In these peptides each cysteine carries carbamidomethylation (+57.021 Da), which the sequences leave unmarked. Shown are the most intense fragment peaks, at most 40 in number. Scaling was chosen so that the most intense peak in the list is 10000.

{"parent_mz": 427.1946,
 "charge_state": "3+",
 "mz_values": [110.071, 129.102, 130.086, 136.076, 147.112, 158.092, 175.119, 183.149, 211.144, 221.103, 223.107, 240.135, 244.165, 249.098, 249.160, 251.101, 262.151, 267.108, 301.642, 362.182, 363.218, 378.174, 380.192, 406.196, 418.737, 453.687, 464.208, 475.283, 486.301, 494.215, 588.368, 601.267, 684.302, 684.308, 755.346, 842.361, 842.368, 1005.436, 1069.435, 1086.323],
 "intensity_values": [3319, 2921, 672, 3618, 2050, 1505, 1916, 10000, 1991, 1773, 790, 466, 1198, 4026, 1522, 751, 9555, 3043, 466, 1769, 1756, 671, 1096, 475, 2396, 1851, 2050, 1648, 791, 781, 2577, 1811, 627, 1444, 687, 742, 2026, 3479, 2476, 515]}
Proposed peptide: PIYSAM[+15.9949]HSDSR
Posterior probability: 0.99
Competing matches: n/a
Modifications: oxidation on M6
Chemical formula: C53H82N16O19S
Theoretical neutral mass: 1278.5663 Da
Mass error: -3.4 ppm
Share of listed intensity explained: 58%
Backbone bonds with an ion: 6 of 10
From protein: Crystallin, beta A1b (cryba1b, Q6DGY4)
Location: 98-108
Peak labels: 183.149 a2 | 262.151 y2 | 136.076 imm. Y | 1005.436 y9-CH4SO | 110.071 imm. H | 1069.435 y9 | 464.208 y4 | 842.368 y8-CH4SO | 211.144 b2 | 175.119 y1 | 453.687 y8 2+ | 601.267 y5 | 158.092 y1-NH3 | 223.107 int. YS-CO | 251.101 int. YS | 755.346 y7-CH4SO | 684.302 y6-CH4SO

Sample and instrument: The sample under study is from Danio rerio. Experimental condition: material: larval heads. Proteins were subjected to digestion with trypsin. The instrument in this experiment was Q Exactive. Note that fragments of known charge are reported as if singly charged.